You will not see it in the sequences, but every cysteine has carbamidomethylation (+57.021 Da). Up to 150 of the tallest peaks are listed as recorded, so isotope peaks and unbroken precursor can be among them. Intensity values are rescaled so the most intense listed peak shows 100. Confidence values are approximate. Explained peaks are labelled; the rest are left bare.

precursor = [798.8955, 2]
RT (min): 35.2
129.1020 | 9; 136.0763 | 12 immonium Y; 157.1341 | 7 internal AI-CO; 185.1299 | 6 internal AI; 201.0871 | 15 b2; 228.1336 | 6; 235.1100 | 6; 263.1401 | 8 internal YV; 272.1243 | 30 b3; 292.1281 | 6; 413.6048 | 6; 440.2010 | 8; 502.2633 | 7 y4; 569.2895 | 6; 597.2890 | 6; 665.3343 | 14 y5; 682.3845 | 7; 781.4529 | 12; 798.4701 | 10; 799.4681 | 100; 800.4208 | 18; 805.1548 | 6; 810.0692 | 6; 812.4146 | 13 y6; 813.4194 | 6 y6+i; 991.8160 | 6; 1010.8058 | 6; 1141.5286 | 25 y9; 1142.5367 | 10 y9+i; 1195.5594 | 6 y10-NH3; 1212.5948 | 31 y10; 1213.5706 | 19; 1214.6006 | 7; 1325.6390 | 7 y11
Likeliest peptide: EAAIASNQFYVNNR
Confidence: confident
Calculated monoisotopic mass: 1595.7692 Da; Precursor mass error: +4.5 ppm; Share of listed intensity explained: 44%; Bond coverage: 7 of 13; Observed mass: 1595.776 Da

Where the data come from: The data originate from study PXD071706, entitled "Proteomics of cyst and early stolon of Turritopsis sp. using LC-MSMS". The sample: organism: Turritopsis sp; material: early stolon; treatment: mechanical injury. Digestion protease: trypsin. The spectra come from LTQ Orbitrap, and fragmentation was by HCD.